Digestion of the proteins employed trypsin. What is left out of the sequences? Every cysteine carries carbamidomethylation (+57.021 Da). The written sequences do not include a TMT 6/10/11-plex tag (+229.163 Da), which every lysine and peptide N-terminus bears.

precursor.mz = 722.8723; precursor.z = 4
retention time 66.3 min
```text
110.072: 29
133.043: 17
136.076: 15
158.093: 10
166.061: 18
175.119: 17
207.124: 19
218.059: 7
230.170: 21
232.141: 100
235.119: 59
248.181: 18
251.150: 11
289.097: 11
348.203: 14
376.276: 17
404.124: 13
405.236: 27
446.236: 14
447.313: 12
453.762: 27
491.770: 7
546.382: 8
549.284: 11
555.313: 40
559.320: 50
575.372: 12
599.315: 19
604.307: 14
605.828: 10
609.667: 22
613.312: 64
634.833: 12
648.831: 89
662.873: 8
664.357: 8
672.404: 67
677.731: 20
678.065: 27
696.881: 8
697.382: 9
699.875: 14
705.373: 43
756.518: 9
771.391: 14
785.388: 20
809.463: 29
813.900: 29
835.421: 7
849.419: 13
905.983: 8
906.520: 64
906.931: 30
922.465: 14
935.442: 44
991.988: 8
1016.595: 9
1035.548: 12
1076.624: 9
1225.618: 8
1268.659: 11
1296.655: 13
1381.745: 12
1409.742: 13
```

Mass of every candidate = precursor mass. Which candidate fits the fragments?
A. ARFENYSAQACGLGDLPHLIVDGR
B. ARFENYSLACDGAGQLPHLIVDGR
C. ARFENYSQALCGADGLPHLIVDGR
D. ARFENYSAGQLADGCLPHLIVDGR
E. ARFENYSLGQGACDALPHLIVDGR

C (ARFENYSQALCGADGLPHLIVDGR). Matching b and y ions: 15 for A, 13 for B, 23 for C, 14 for D and 13 for E.

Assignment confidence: 99%
Fragment annotation:
imm. H	110.072
imm. C(cam)	133.043
imm. Y	136.076
y1-NH3	158.093
y1	175.119
int(PH-CO)	207.124
int(CG)	218.059
intact tag	230.170
y2	232.141
int(PH)	235.119
int(HL)	251.150
int(CGA)	289.097
int(LPH)	348.203
int(CGAD)	404.124
y7^2	405.236
y4	446.236
y8^2	453.762
b7^2	549.284
y5	559.320
b8-H2O^2	604.307
b8^2	613.312
b9^2	648.831
y6	672.404
b10^2	705.373
b11^2	785.388
y7	809.463
b12^2	813.900
b13^2	849.419
y8	906.520
b14^2	906.931
b15^2	935.442
b16^2	991.988
y10	1076.624
b8	1225.618
a9	1268.659
b9	1296.655
a10	1381.745
b10	1409.742